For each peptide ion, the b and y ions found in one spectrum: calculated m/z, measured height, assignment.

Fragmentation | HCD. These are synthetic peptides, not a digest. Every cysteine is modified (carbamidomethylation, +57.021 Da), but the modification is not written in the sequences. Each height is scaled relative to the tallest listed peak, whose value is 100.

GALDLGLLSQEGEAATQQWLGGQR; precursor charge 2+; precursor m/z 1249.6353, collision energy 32
129.066	3	b2
175.119	20	y1
242.150	12	b3
303.178	6	y2
357.177	44	b4
360.199	17	y3
417.220	95	y4
470.261	21	b5
527.282	45	b6
530.305	55	y5
640.366	64	b7
716.384	52	y6
753.451	22	b8
840.483	7	b9
844.442	37	y7
972.501	31	y8
1073.549	60	y9
1097.584	7	b11
1144.586	63	y10
1154.605	3	b12
1215.623	57	y11
1283.648	3	b13
1344.666	19	y12
1401.687	100	y13
1425.722	3	b15
1530.729	63	y14
1658.788	32	y15
1745.820	91	y16
1858.904	35	y17
1971.988	5	y18

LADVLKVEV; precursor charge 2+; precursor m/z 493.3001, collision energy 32
118.086	23	y1
185.128	100	b2
247.129	5	y2
300.155	74	b3
343.726	2	y6^2
346.197	8	y3
399.224	40	b4
474.292	64	y4
512.308	9	b5
587.376	67	y5
640.403	5	b6
686.445	19	y6
739.471	12	b7
801.472	53	y7
868.514	12	b8
872.509	34	y8

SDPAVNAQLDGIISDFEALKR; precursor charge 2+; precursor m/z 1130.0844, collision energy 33
175.119	38	y1
300.119	19	b3
303.214	14	y2
371.156	87	b4
416.298	8	y3
470.225	39	b5
487.335	29	y4
584.267	17	b6
655.305	27	b7
763.446	61	y6
783.363	7	b8
878.473	16	y7
965.505	64	y8
1029.055	41	y19^2
1078.589	81	y9
1191.673	11	y10
1248.695	98	y11
1363.722	100	y12
1476.806	67	y13
1604.864	35	y14
1675.901	21	y15
1789.944	51	y16

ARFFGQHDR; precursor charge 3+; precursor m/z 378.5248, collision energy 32
175.119	100	y1
214.106	40	y3^2
228.146	53	b2
290.146	61	y2
306.646	2	y5^2
375.214	41	b3
380.180	4	y6^2
427.205	56	y3
522.282	15	b4
555.263	10	y4
579.304	40	b5
612.285	19	y5
707.362	16	b6
759.353	4	y6

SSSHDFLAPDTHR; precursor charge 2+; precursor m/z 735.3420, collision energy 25
413.226	40	y3
514.189	20	b5
604.794	40	y10^2
625.305	100	y5
648.310	40	y11^2
661.258	40	b6
696.342	60	y6
774.342	40	b7
809.426	40	y7
845.379	60	b8
956.495	40	y8
1071.522	20	y9

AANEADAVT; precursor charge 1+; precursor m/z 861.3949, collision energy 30
143.081	14	b2
257.124	44	b3
386.167	97	b4
457.204	41	b5
572.231	100	b6
643.268	88	b7
742.337	32	b8

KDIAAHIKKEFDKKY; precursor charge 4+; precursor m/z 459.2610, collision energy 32
182.081	100	y1
244.129	15	b2
310.176	39	y2
318.677	12	b6^2
350.687	12	y5^2
357.213	5	b3
400.233	2	y9^3
428.250	7	b4
438.271	29	y3
439.266	85	b8^2
445.919	20	y10^3
466.258	7	b12^3
469.598	5	y11^3
479.256	7	y7^2
493.277	24	y12^3
499.287	15	b5
508.956	12	b13^3
530.972	22	y13^3
543.303	22	y8^2
551.654	10	b14^3
553.298	10	y4
567.835	2	b10^2
569.314	61	y14^3
599.845	22	y9^2
636.346	12	b6
641.369	5	b11^2
668.375	12	y10^2
698.883	15	b12^2
700.366	12	y5
703.893	15	y11^2
739.412	49	y12^2
749.430	5	b7
762.930	12	b13^2
829.409	7	y6
957.504	7	y7
1085.599	2	y8

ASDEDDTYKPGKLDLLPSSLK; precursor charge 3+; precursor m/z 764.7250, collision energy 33
147.113	17	y1
159.076	22	b2
260.197	8	y2
274.103	19	b3
347.229	10	y3
403.146	5	b4
434.261	6	y4
518.173	3	b5
531.314	100	y5
557.348	3	y10^2
585.858	3	y11^2
633.200	3	b6
634.385	24	y12^2
644.398	20	y6
698.432	18	y13^2
734.247	3	b7
757.482	17	y7
779.964	6	y14^2
830.488	11	y15^2
872.509	20	y8
888.001	12	y16^2
897.311	1	b8
945.515	17	y17^2
985.593	16	y9
1010.036	7	y18^2
1067.549	9	y19^2
1111.065	4	y20^2
1113.688	2	y10
1170.709	5	y11
1267.762	45	y12
1395.857	3	y13